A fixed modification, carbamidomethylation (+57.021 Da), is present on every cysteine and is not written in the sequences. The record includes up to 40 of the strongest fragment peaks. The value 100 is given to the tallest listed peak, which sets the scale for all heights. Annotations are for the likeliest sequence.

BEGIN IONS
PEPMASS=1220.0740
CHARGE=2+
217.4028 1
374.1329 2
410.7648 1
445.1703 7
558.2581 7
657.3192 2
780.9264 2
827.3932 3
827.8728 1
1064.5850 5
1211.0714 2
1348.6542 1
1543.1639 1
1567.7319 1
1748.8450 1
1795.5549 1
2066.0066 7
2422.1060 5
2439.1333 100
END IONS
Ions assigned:
- b3, 374.1329
- b4, 445.1703
- b5, 558.2581
- b6, 657.3192
- y14(2+), 827.3932
- y8, 1064.5850
- precursor-H2O(2+), 1211.0714
- y11-NH3, 1348.6542
- y18, 2066.0066
- precursor, 2439.1333
Peptide: [-17.0265]-QFDALVESNSGEDLTEYNLRR (highly likely)
Modifications: cyclisation to pyroglutamate on the N-terminus
Elemental formula: C104H159N29O39
Bond coverage: 6 of 20
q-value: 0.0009
Stretches of unproven order: Q1-D3, S8-D13, L14-R21

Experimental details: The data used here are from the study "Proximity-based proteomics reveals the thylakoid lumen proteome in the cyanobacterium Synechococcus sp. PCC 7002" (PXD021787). Organisms in this study: Synechococcus sp. and Picosynechococcus sp. PCC 7002. Digestion: trypsin. Run on Q Exactive HF-X. Peaks come from MaxQuant's processed lists, in which most multiply charged fragments are given as 1+.